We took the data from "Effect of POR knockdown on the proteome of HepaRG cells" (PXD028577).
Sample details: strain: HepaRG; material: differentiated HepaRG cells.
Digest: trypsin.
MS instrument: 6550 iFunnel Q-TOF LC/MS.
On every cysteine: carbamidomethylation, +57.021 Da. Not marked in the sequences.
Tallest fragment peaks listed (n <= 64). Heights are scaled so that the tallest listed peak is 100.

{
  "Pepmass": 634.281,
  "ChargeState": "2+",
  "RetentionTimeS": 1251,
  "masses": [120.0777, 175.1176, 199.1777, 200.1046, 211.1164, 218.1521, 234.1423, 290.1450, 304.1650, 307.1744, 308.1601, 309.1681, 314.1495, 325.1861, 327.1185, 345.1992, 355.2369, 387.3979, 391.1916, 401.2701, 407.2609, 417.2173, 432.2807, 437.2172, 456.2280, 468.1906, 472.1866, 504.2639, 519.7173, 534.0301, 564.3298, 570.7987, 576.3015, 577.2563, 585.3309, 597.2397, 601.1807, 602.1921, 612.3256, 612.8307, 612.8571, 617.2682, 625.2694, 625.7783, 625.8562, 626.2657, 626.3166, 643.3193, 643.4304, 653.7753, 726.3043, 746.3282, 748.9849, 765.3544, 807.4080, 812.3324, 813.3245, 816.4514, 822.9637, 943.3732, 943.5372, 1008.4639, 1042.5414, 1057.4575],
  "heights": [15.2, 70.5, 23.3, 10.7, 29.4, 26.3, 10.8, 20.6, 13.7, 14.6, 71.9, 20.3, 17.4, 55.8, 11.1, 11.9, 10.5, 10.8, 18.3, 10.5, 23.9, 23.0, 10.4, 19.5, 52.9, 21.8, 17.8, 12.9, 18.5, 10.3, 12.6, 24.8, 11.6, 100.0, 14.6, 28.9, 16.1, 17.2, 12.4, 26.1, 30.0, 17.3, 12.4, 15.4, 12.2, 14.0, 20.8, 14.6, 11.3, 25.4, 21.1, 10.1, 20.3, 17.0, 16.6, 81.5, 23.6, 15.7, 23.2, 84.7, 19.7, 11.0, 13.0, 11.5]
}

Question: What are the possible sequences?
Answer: NPIMSQCFDR
Confidence: 0.99
Other possibilities: none

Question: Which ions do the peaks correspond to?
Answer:
| m/z | ion |
|---|---|
| 175.1176 | y1 |
| 290.1450 | y2 |
| 437.2172 | y3 |
| 597.2397 | y4 |
| 812.3324 | y6 |
| 943.3732 | y7 |
| 472.1866 | y7²⁺ |
| 577.2563 | y9²⁺ |
| 325.1861 | b3 |
| 456.2280 | b4 |
| 307.1744 | b3-H2O |
| 308.1601 | b3-NH3 |
| 813.3245 | b7-H2O |
| 625.2694 | precursor-H2O²⁺ |
| 625.7783 | precursor-NH3²⁺ |

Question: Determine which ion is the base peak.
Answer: That's y9²⁺ at m/z 577.2563, in other words the last 9 residues (PIMSQCFDR), charge 2+.

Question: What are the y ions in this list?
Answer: y1, y2, y3, y4, y6, y7 and y9.

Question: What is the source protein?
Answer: Unconventional myosin-Ic (MYO1C, O00159), residues 579 to 588.

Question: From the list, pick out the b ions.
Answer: b3 and b4.